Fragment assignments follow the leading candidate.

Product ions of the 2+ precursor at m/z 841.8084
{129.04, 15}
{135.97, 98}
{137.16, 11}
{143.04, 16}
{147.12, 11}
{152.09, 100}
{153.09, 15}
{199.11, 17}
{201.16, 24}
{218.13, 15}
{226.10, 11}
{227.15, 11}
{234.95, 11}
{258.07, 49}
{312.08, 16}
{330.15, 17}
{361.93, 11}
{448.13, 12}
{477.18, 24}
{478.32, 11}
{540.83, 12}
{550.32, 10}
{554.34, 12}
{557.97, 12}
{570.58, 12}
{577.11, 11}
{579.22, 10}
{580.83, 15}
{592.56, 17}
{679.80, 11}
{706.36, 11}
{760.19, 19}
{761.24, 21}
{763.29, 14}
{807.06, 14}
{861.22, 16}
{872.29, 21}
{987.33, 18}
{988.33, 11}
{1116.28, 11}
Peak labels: 147.12 = y1 | 218.13 = y2 | 448.13 = y4 | 577.11 = y5 | 706.36 = y6 | 143.04 = b2 | 258.07 = b3 | 129.04 = y1-H2O | 201.16 = y2-NH3
Proposed sequence: AADLEDT(+79.97)T(+79.97)EEETAK
Confidence: probable, 95%
Next best: none
PTMs: phosphorylation on T7 and phosphorylation on T8
Intensity explained: 21%
Bonds covered: 7 of 13
Neutral mass: 1681.602 Da

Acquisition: The sample material stems from Mus musculus. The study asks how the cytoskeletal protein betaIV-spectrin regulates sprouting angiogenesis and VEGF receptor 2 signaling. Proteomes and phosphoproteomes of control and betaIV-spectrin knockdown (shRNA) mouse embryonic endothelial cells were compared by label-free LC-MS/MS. Recorded for this sample: material: endothelial cells; extract: phosphopeptide enrichment, TiO2. The mass spectrometer used for acquisition was Orbitrap Fusion Lumos. MS2 resolution: low (0.5 m/z tolerance).